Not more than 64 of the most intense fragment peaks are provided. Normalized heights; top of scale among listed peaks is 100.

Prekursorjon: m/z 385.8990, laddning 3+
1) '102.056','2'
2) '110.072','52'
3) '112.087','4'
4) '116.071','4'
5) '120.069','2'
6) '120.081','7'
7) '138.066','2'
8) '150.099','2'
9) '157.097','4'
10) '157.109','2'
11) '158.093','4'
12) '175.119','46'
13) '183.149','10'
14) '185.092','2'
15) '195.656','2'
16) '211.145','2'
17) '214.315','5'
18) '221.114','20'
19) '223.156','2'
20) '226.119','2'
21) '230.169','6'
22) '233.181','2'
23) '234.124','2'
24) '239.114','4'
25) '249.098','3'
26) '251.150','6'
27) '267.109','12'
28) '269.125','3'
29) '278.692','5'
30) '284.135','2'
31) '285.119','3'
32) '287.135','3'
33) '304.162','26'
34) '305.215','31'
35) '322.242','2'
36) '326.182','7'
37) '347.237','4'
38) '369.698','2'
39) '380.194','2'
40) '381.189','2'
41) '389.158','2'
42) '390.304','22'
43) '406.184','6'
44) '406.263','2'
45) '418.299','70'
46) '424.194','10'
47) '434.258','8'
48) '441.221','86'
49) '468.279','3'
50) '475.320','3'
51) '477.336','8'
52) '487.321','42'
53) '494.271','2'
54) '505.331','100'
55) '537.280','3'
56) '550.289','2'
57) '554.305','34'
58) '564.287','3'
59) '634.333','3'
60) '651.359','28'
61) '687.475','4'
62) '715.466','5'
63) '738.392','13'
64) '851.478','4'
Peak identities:
175.119	y1+
304.162	y2+
441.221	y3+
221.114	y3++
554.305	y4+
651.359	y5+
326.182	y5++
738.392	y6+
369.698	y6++
418.299	b1+
505.331	b2+
715.466	b4+
157.109	y1-H2O+
158.093	y1-NH3+
287.135	y2-NH3+
424.194	y3-NH3+
537.280	y4-NH3+
634.333	y5-NH3+
487.321	b2-H2O+
390.304	a1+
477.336	a2+
687.475	a4+
157.097	SP-CO internal
183.149	PL-CO internal
185.092	SP internal
211.145	PL internal
223.156	LH-CO internal
239.114	HE-CO internal
249.098	HE-H2O internal
251.150	LH internal
267.109	HE internal
380.194	LHE internal
102.056	immonium E
110.072	immonium H
112.087	immonium R-NH3
305.215	intact tag
Putative peptide: (tmtpro)-LSPLHER, probability 0.99
Modified residues: a TMTpro tag on the N-terminus; Molecular formula: C45[13C]7H87N13[15N]2O14; Theoretical neutral mass: 1154.6732 Da; Precursor error: +1.7 ppm; Intensity explained: 88%; Cleavages seen: 6 of 6; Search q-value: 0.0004; From protein: Proteasome subunit beta type-9 (PSMB9, P28065); Taxon: Homo sapiens; Observed mass: 1154.675 Da; Order not shown by the fragments: none

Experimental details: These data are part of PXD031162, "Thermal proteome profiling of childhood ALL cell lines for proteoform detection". Taxonomy: Homo sapiens. The protein sample was treated with trypsin for digestion. Fragmentation: HCD; instrument: Q Exactive HF.